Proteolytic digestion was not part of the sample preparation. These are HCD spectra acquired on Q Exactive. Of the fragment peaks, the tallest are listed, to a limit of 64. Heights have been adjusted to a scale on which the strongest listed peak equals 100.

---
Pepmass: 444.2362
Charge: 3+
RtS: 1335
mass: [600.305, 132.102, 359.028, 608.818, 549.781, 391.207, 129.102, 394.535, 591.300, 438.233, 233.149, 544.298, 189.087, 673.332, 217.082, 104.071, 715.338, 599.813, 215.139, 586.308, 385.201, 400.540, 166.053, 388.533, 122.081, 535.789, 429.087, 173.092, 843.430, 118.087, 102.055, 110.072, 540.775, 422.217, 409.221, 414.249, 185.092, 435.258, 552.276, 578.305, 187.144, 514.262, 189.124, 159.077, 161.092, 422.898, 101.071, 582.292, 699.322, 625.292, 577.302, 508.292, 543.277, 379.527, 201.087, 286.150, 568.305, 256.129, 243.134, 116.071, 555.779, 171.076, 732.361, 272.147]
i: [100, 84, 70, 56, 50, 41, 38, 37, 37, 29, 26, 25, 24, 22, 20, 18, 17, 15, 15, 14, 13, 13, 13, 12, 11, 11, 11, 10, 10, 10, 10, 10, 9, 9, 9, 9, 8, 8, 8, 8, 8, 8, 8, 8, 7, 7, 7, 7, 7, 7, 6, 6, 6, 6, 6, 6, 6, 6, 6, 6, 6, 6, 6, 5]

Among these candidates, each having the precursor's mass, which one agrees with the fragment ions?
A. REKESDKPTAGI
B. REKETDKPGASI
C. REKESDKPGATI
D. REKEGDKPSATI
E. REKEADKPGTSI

D
b and y ion matches: 6 for A, 5 for B, 8 for C, 11 for D and 5 for E.

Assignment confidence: 0.98
Assignments: {"imm E": 102.055, "y1": 132.102, "y2-H2O": 215.139, "y2": 233.149, "internal PSA": 256.129, "b4++": 272.147, "b2": 286.150, "b3": 414.249, "b7++": 422.217, "prec-H2O+++": 438.233, "b9++": 514.262, "b10-H2O++": 540.775, "b10++": 549.781, "b5-H2O": 582.292, "b11-H2O++": 591.300, "b5": 600.305, "b6": 715.338, "b7": 843.430}